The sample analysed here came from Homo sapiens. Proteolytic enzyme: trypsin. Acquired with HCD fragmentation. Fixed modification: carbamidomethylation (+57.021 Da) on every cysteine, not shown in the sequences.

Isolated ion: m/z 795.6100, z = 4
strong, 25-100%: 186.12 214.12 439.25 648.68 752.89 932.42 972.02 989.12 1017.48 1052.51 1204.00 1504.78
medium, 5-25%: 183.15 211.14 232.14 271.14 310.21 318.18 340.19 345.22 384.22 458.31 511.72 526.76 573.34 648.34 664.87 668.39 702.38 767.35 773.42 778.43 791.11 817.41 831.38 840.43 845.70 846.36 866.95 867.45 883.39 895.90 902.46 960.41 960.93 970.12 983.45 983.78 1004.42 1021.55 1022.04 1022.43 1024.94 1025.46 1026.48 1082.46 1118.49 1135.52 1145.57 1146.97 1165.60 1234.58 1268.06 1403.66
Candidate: NVGIFLKNEDEEEEEEEKDEAEDLLGR with an M+1 precursor
ID confidence: medium, 70%
Close rivals: NVGIFLKN[Deamidated]EDEEEEEEEKDEAEDLLGR (very low, 20%)
Source protein: FACT complex subunit SPT16 (SUPT16H, Q9Y5B9)
Location: 427-453
Protein's organism: Homo sapiens
Observed mass: 3178.411 Da (M+1 peak)
Ions assigned under the best match: 232.14 y2, 345.22 y3, 458.31 y4, 573.34 y5, 702.38 y6, 773.42 y7, 902.46 y8, 1017.48 y9, 1145.57 y10, 1403.66 y12, 831.38 y14++, 895.90 y15++, 960.41 y16++, 1024.94 y17++, 1082.46 y18++, 1146.97 y19++, 1204.00 y20++, 1268.06 y21++, 845.70 y21+++, 883.39 y22+++, 932.42 y23+++, 970.12 y24+++, 989.12 y25+++, 214.12 b2, 271.14 b3, 384.22 b4, 186.12 a2, 791.11 p-NH3++++, 318.18 GIF internal